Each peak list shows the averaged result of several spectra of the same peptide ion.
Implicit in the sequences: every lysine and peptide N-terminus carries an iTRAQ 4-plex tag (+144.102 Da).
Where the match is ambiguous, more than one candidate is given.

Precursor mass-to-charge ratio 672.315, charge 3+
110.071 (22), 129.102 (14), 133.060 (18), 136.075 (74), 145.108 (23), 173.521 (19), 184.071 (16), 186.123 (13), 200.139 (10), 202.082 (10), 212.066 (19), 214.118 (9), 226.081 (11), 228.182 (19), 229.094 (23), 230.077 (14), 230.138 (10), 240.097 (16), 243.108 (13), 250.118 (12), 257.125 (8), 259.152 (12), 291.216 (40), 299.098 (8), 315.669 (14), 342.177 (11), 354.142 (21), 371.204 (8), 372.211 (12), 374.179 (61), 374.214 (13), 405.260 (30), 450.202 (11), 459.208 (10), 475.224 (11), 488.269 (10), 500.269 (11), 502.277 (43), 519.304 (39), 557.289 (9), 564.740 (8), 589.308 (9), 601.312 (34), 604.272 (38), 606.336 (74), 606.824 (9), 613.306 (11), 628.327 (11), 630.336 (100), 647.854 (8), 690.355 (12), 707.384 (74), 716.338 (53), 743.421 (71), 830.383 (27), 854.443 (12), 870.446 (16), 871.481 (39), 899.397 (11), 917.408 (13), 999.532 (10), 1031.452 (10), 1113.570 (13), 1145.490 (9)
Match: NDINDNSNNYTSNNK
Certainty: 99%
Mods: only the fixed ones
Formula: C75[13C]6H127N25[15N]2O33
Intensity explained: 51%
Bond coverage: 13 of 14
Fragment matches: 136.075 -> Imm-Y, 145.108 -> tag ion, 184.071 -> internal NS-H2O, 202.082 -> internal NS, 229.094 -> internal NN, 230.077 -> internal ND, 259.152 -> b1, 291.216 -> y1, 374.179 -> b2, 405.260 -> y2, 502.277 -> y3-NH3, 519.304 -> y3, 589.308 -> y4-NH3, 601.312 -> b4, 606.336 -> y4, 690.355 -> y5-NH3, 707.384 -> y5, 716.338 -> b5, 830.383 -> b6, 870.446 -> y6, 899.397 -> b7-H2O, 917.408 -> b7, 1031.452 -> b8, 1145.490 -> b9

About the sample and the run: Material from Plasmodium falciparum was analysed. MS/MS fragmentation: HCD.